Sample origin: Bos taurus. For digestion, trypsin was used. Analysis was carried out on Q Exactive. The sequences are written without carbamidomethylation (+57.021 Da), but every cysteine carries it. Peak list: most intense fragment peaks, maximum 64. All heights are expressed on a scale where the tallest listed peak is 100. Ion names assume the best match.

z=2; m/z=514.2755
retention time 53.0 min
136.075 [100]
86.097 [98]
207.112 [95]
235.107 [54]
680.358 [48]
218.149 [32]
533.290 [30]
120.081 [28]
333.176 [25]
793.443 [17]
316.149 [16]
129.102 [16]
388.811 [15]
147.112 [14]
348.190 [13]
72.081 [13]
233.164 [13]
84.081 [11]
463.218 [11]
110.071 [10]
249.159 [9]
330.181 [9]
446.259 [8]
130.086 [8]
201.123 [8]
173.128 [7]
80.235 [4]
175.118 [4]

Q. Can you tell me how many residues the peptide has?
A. It contains 9 residues.

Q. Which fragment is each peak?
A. immonium Y at 136.075, immonium L/I at 86.097, a2+ at 207.112, b2+ at 235.107, y6+ at 680.358, y2+ at 218.149, y5+ at 533.290, immonium F at 120.081, y3+ at 333.176, y7+ at 793.443, y3-NH3+ at 316.149, y1-H2O+ at 129.102, y1+ at 147.112, b3+ at 348.190, immonium K-NH3 at 84.081, FSID internal at 463.218, b3-H2O+ at 330.181, y4+ at 446.259, y1-NH3+ at 130.086, y2-NH3+ at 201.123

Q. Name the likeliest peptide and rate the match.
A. AYIFSIDAK
Match probability: 99%
Other contenders: -

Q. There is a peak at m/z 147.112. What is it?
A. m/z 147.112 = y1+; the last residue (K), charge 1+.

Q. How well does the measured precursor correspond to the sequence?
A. The computed m/z is 514.2766; the error is therefore -2.1 ppm.

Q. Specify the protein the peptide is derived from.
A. Integrin subunit alpha 4 (ITGA4, F1MEF6), residues 281 to 289.

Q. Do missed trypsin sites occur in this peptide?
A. No missed cleavages.